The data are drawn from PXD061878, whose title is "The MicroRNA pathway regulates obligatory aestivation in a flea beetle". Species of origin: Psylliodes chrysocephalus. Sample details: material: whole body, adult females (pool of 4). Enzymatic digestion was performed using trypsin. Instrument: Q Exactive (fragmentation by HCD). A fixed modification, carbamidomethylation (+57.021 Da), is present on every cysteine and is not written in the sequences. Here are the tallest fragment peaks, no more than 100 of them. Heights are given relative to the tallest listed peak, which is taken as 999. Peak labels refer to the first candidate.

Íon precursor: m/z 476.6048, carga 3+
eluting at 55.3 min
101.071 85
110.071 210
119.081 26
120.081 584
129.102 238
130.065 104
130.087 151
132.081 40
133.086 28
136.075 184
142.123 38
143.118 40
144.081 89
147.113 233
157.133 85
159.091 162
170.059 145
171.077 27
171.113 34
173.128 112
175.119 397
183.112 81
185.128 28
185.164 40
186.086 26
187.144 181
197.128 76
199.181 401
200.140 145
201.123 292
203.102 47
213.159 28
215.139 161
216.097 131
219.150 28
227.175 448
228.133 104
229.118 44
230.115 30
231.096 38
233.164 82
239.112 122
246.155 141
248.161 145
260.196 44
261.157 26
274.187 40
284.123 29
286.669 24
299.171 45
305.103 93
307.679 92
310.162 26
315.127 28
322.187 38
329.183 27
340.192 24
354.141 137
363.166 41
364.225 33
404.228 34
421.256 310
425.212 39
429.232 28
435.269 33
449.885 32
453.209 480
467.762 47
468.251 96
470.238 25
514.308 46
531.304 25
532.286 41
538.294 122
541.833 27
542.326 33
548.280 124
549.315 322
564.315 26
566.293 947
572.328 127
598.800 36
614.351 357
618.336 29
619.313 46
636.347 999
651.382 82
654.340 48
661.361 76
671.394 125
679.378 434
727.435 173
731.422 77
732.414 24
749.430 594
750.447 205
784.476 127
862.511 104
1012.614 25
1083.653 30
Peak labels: 175.119: y1 +R; 274.187: y2 +V; 421.256: y3 +F; 549.315: y4 +Q; 636.347: y5 +S; 749.430: y6 +L; 862.511: y7 +I; 239.112: b2 +HT; 354.141: b3 +D; 453.209: b4 +V; 566.293: b5 +L; 679.378: b6 +I; 340.192: b6++; 404.228: y3-NH3; 531.304: y4-H2O; 532.286: y4-NH3; 618.336: y5-H2O; 619.313: y5-NH3; 310.162: y5-NH3++; 731.422: y6-H2O; 548.280: b5-H2O; 661.361: b6-H2O; 425.212: a4; 538.294: a5; 651.382: a6; 173.128: int. LS-CO; 183.112: int. LS-H2O; 185.164: int. VL-CO; 199.181: int. LI-CO; 201.123: int. LS; 213.159: int. VL; 216.097: int. SQ; 227.175: int. LI; 329.183: int. LSQ; 363.166: int. SQF; 429.232: int. TDVL; 101.071: immonium Q; 110.071: immonium H; 120.081: immonium F
Best candidate: HTDVLILSQFVR (prob. 0.99)
PTMs: none; Matched intensity: 62%; Bond coverage: 10 of 11; Source protein: Ribosomal protein S18 (PSYICH_LOCUS4084, A0A9P0CQH1); Residues: 77-88